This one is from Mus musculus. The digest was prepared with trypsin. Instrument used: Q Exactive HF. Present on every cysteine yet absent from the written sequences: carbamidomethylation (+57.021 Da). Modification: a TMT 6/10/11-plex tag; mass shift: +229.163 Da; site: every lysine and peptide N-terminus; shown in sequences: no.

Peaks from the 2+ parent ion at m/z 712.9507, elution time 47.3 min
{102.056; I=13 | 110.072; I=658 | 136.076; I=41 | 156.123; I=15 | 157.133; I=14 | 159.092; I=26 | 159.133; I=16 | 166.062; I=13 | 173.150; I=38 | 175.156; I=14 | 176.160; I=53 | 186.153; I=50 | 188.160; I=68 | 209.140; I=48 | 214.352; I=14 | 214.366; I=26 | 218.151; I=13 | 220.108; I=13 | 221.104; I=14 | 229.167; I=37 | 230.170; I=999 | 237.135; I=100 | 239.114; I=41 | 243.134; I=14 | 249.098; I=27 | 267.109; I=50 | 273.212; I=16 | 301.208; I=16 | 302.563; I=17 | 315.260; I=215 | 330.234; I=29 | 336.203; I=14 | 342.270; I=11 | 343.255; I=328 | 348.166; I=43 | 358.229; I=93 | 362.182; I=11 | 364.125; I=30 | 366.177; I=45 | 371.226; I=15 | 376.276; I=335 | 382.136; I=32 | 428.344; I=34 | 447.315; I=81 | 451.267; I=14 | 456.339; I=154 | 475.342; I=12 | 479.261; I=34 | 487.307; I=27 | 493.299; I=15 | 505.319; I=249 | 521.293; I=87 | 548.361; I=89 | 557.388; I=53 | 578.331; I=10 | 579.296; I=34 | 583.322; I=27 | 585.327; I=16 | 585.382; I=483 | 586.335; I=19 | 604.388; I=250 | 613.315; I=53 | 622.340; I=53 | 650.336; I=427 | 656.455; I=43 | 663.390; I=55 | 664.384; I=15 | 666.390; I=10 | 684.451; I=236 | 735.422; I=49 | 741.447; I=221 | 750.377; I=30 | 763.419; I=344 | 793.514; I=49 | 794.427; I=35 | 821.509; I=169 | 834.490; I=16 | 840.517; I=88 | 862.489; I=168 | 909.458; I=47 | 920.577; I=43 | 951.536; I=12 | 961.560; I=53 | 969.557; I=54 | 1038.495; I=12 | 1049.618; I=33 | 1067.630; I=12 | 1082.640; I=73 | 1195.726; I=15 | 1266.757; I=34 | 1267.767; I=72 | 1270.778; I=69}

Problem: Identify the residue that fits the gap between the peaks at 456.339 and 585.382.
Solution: It works out to 129.043, which fits glutamate (E) (residue mass 129.043).

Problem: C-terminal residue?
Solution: Lysine, symbol K.

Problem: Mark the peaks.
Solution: y1 (376.276); y2 (505.319); y3 (604.388); y4 (741.447); y4++ (371.226); y5 (840.517); y6 (969.557); y7 (1082.640); b1 (343.255); b2 (456.339); b3 (585.382); b4 (684.451); b5 (821.509); b6 (920.577); b7 (1049.618); y2-H2O (487.307); a1 (315.260); a2 (428.344); a3 (557.388); a4 (656.455); a5 (793.514); internal VH-CO (209.140); internal VH (237.135); internal IE (243.134); internal VHV (336.203); internal EVH-H2O (348.166); internal EVH (366.177); internal IEVH (479.261); imm E (102.056); imm H (110.072); cleaved tag (230.170)

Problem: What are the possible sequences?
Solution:
* IIEVHVEK: almost certain

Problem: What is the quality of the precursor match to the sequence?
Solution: Error +4.5 ppm vs. calculated m/z 712.9475.